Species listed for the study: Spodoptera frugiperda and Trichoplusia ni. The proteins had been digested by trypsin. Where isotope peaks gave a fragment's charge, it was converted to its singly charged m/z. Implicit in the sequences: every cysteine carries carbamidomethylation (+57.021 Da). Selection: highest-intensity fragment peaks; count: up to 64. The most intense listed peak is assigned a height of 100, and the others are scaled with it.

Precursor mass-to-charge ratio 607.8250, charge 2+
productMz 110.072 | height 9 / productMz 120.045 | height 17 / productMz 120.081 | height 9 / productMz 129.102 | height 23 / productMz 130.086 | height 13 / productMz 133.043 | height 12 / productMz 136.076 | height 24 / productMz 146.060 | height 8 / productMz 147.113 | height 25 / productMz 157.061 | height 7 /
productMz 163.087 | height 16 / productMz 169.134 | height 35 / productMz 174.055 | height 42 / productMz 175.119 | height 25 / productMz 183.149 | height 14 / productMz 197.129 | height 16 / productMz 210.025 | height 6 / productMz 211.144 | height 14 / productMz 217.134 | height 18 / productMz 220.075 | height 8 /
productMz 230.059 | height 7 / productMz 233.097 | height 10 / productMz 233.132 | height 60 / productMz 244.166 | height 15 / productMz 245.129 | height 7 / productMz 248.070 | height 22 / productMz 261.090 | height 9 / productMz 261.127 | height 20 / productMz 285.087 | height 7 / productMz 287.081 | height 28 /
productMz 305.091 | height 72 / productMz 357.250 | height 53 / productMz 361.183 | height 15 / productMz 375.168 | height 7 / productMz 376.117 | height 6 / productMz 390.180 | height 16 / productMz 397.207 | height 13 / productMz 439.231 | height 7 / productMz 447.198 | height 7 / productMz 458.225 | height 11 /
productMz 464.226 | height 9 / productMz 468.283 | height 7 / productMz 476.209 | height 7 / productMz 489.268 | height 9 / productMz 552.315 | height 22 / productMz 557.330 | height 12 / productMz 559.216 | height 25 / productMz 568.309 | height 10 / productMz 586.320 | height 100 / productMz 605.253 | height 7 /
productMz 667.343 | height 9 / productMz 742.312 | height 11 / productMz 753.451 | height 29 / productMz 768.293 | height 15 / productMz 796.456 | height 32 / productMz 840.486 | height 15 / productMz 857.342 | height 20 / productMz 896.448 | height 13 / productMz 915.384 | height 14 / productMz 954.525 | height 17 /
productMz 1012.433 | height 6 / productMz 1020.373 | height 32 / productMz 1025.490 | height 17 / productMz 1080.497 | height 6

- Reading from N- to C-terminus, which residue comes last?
  Lysine (K)

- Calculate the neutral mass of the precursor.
  1213.635 Da [(m/z − 1.00728) × 2].

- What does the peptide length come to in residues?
  Its length is 11 residues.

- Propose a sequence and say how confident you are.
  M(+15.99)LNSPVAEPLK 99%

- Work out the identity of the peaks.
  y1-H2O at 129.102 | y1-NH3 at 130.086 | y1 at 147.113 | b2-CH4SO at 197.129 | a2 at 233.132 | b2 at 261.127 | y3 at 357.250 | b3 at 375.168 | internal-PVAE at 397.207 | y4-H2O at 468.283 | y5 at 557.330 | y7 at 753.451 | y8 at 840.486 | y9 at 954.525

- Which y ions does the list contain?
  y1, y3, y5, y7, y8 and y9.